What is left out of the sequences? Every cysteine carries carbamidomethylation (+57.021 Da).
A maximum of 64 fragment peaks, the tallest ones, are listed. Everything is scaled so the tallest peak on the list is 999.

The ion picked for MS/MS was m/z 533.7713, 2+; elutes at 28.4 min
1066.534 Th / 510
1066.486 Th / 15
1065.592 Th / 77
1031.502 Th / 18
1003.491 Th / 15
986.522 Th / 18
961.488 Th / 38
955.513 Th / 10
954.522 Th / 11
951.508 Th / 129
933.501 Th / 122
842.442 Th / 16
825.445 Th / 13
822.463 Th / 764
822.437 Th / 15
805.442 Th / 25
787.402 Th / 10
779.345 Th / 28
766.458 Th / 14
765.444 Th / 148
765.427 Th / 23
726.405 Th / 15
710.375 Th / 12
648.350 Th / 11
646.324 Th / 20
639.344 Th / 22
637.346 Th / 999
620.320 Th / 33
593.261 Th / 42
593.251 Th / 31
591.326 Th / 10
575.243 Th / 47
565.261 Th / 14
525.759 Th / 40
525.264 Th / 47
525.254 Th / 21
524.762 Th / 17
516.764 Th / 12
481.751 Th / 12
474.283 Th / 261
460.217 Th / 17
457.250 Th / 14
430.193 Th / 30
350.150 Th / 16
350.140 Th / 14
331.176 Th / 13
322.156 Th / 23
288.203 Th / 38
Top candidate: DEGKYWLR - confident
Modifications: none; Molecular formula: C49H71N13O14; Calculated mass: 1065.5243 Da; Intensity explained: 86%; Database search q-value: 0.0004; Peptide ends: one end was not made by the enzyme; Residues whose order the peaks leave open: L7-R8
Fragment ions: y2 = 288.203, internal YW-CO = 322.156, internal YW = 350.150, b4 = 430.193, y3-NH3 = 457.250, y3 = 474.283, precursor-H2O(2+) = 524.762, precursor-NH3(2+) = 525.254, a5 = 565.261, b5-H2O = 575.243, internal KYWL = 591.326, b5 = 593.261, y4-NH3 = 620.320, y4 = 637.346, y5 = 765.444, b6 = 779.345, y6-NH3 = 805.442, y6 = 822.463, y7-H2O = 933.501, y7 = 951.508, precursor = 1066.534

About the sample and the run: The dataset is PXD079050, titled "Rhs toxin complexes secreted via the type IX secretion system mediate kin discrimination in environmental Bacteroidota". The origin of the sample is Chryseobacterium nematophagum. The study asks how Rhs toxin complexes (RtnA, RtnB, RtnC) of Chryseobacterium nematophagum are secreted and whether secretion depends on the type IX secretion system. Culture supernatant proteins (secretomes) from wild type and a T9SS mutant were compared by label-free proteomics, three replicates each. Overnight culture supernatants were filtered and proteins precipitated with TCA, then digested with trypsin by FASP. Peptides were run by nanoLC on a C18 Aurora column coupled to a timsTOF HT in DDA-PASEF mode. Proteins were subjected to digestion with trypsin. Which instrument? timsTOF HT.